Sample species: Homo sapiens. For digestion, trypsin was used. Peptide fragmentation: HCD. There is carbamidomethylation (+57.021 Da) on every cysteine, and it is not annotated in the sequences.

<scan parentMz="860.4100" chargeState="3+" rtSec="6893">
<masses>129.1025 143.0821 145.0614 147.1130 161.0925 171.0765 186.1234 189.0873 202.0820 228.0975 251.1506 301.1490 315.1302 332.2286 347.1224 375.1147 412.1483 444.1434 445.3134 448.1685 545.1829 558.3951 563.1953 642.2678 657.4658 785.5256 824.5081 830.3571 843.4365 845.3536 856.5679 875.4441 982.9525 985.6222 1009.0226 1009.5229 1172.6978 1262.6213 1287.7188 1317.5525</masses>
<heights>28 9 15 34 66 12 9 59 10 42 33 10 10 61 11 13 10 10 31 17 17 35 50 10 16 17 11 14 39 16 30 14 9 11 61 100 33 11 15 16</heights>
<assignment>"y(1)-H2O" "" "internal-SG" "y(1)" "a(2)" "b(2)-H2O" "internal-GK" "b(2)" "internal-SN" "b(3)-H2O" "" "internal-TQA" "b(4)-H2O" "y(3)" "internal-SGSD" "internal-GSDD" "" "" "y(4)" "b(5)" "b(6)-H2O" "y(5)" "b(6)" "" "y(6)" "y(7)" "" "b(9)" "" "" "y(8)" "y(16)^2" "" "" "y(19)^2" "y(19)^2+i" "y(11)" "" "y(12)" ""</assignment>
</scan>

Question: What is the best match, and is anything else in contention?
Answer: {"TSGSDDPGICSNTDSTQAQVLLGKK": "highly likely"}

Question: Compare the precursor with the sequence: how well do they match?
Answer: The calculated value is m/z 860.4133, and the resulting error is -3.8 ppm.

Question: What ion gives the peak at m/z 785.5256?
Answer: m/z: 785.5256 | Ion: y(7) | Description: the last 7 residues (QVLLGKK), charge 1+

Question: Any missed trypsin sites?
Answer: After K24; 1 in total.

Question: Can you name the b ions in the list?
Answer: b2, b5, b6 and b9.